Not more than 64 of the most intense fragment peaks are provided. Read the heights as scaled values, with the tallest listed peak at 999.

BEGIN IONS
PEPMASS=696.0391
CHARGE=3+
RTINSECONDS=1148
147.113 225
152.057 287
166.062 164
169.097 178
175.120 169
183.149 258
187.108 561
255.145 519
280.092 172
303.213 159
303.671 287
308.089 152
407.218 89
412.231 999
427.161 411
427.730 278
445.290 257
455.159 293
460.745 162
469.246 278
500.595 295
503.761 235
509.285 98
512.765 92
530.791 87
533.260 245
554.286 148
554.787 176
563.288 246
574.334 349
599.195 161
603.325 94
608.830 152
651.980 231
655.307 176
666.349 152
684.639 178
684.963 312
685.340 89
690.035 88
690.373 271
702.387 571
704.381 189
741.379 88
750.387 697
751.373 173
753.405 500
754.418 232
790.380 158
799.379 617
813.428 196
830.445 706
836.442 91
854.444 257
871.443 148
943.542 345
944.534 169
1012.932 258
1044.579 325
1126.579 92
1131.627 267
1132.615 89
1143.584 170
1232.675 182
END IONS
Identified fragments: 412.231 [b4], 830.445 [y7], 702.387 [y6], 255.145 [b5^2], 753.405 [b7], 574.334 [y5], 943.542 [y8], 1044.579 [y9], 303.671 [b6^2], 469.246 [b9-H2O^2], 427.730 [b8^2], 690.373 [precursor-NH3^3], 1131.627 [y10], 445.290 [y4], 854.444 [b8], 563.288 [b11-H2O^2], 147.113 [y1], 813.428 [y7-NH3], 1232.675 [y11], 169.097 [internal PA], 1143.584 [b11], 303.213 [y2], 509.285 [b5], 512.765 [b10-H2O^2], 836.442 [b8-H2O], 407.218 [y7-NH3^2], 690.035 [precursor-H2O^3]
Best match: RSPAPPFTTSTLQQEAARK
Estimated confidence: 0.99
Modifications: none | Precursor error: -0.6 ppm | Backbone bonds with an ion: 14 of 18 | Protein match: DNA topoisomerase 1 (topA, A0A0H3CA12) | Residues: 253-271 | Species: Caulobacter vibrioides

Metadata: Taxon: Caulobacter vibrioides NA1000. Recorded for this sample: strain: NA1000; material: cells; genotype: wild type; time: exponential phase; medium: PYE; extract: SCX fraction, IMAC phosphopeptide enrichment. Digestion of the proteins employed trypsin. The mass spectrometer used was Q Exactive, with HCD as the fragmentation method.